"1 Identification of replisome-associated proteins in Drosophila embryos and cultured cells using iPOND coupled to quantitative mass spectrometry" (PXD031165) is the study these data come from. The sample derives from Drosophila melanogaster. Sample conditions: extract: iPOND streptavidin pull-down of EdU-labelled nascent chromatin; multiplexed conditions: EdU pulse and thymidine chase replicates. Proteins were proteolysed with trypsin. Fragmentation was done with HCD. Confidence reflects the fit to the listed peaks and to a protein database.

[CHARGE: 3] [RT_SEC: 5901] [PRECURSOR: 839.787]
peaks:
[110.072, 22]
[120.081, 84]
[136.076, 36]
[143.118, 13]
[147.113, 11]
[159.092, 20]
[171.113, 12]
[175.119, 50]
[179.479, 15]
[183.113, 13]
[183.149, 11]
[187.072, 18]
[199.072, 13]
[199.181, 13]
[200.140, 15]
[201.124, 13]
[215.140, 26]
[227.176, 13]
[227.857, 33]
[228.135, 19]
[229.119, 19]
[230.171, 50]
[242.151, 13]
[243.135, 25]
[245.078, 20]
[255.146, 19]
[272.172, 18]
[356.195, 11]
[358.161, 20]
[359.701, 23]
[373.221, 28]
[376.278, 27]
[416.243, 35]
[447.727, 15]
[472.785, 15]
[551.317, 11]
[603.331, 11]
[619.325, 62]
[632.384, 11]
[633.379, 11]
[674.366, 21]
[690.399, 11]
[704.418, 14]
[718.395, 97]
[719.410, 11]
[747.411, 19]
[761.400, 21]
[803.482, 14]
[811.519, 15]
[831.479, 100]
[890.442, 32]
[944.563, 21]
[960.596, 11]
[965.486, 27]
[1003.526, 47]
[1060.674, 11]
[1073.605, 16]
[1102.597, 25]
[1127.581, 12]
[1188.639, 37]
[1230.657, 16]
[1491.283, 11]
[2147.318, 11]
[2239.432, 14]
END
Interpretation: (tmt)-SSSQVIIEDVQVLESAMVTPR
Reliability: near certain
Bonds covered: 16 of 20 | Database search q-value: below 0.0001 | Precursor neutral mass: 2516.339 Da | Order taken from the database: S1-Q4, M17-V18
Fragment assignments: 175.119 -> y1+, 272.172 -> y2+, 373.221 -> y3+, 603.331 -> y5+, 674.366 -> y6+, 761.400 -> y7+, 890.442 -> y8+, 1003.526 -> y9+, 1102.597 -> y10+, 1230.657 -> y11+, 619.325 -> b4+, 718.395 -> b5+, 831.479 -> b6+, 944.563 -> b7+, 1073.605 -> b8+, 1188.639 -> b9+, 255.146 -> y2-NH3+, 356.195 -> y3-NH3+, 228.135 -> y4-NH3++, 690.399 -> a5+, 803.482 -> a6+, 183.113 -> internal VT-H2O, 199.181 -> internal II-CO, 201.124 -> internal VT, 215.140 -> internal IE-CO, 227.176 -> internal II, 243.135 -> internal IE, 245.078 -> internal ED, 358.161 -> internal IED, 230.171 -> cleaved tag